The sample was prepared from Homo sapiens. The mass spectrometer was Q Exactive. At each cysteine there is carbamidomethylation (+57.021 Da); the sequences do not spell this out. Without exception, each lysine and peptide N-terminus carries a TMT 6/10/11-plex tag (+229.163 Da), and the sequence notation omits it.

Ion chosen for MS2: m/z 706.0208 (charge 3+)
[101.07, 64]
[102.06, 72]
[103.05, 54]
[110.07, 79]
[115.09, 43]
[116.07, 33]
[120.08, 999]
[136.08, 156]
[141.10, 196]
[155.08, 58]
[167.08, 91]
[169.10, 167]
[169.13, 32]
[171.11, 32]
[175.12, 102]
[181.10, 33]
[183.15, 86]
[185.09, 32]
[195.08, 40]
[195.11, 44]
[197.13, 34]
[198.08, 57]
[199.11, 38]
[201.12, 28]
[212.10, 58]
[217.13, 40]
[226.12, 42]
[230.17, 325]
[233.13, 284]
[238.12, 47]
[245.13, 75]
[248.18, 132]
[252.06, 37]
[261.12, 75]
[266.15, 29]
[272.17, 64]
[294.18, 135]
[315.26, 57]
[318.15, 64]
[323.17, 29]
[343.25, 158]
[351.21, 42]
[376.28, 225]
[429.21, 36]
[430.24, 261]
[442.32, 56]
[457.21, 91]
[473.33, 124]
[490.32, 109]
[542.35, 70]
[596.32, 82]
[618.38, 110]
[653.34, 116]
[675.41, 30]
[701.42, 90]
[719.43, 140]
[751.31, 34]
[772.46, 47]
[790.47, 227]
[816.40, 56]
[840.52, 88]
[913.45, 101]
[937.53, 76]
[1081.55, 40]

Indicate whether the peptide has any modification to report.
Yes, it carries phosphorylation on S13.

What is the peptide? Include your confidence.
LFQTAFPAPYGPS[Phospho]PASR
Match probability: 0.99

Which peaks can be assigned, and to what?
101.07 [immonium Q] | 120.08 [immonium F] | 136.08 [immonium Y] | 141.10 [int(PA-28)] | 155.08 [int(GP)] | 169.10 [int(PA)] | 175.12 [y(1)] | 217.13 [int(FP-28)] | 230.17 [intact tag] | 233.13 [int(PY-28)] | 245.13 [int(FP)] | 261.12 [int(PY)] | 266.15 [int(PAP)] | 315.26 [a(1)] | 318.15 [int(PYG)] | 343.25 [b(1)] | 429.21 [int(PAPY)] | 430.24 [y(4)] | 490.32 [b(2)] | 596.32 [y(6)-98] | 618.38 [b(3)] | 653.34 [y(7)-98] | 701.42 [b(4)-18] | 719.43 [b(4)] | 751.31 [y(7)] | 772.46 [b(5)-18] | 790.47 [b(5)] | 816.40 [y(8)-98] | 913.45 [y(9)-98] | 937.53 [b(6)] | 1081.55 [y(11)-98]

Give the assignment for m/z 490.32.
That peak, m/z 490.32, is b(2): the first 2 residues (LF), charge 1+.

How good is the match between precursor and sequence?
That is an error of +0.6 ppm, since the calculated m/z is 706.0204.